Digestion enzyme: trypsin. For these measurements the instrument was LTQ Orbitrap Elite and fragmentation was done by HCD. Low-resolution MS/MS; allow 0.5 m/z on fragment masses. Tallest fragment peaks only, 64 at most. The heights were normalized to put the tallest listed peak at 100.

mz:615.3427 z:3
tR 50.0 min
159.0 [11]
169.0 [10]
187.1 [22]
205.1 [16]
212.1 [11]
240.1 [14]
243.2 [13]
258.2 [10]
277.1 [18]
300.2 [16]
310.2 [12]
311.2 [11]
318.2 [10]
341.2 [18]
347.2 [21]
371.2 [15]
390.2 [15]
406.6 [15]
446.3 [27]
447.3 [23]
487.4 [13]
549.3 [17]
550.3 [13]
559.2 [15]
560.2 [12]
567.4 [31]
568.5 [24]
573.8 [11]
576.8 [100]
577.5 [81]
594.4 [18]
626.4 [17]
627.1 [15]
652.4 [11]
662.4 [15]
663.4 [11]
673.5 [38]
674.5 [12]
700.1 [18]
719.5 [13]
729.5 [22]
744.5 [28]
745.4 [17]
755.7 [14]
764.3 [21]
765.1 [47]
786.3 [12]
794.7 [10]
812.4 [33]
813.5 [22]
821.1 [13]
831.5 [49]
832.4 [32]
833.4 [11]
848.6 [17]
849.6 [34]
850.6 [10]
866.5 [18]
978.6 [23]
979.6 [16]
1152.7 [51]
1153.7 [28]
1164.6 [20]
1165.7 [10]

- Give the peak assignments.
  258.2  b2
347.2  y3
446.3  y4
567.4  b5
577.5  b11-H2O++
673.5  y6
674.5  y6 isotope
700.1  b13++
719.5  b7-H2O
744.5  y7
745.4  y7 isotope
831.5  y8
832.4  y8 isotope
848.6  b8-H2O
849.6  b16++
866.5  b8
978.6  y9
979.6  y9 isotope
1164.6  y11
1165.7  y11 isotope

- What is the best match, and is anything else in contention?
  EKLPVIGEFSANLVAEK (0.99)

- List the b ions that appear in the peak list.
  b2, b5, b8, b13 and b16.

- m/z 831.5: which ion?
  m/z 831.5: y8, the last 8 residues (SANLVAEK), charge 1+.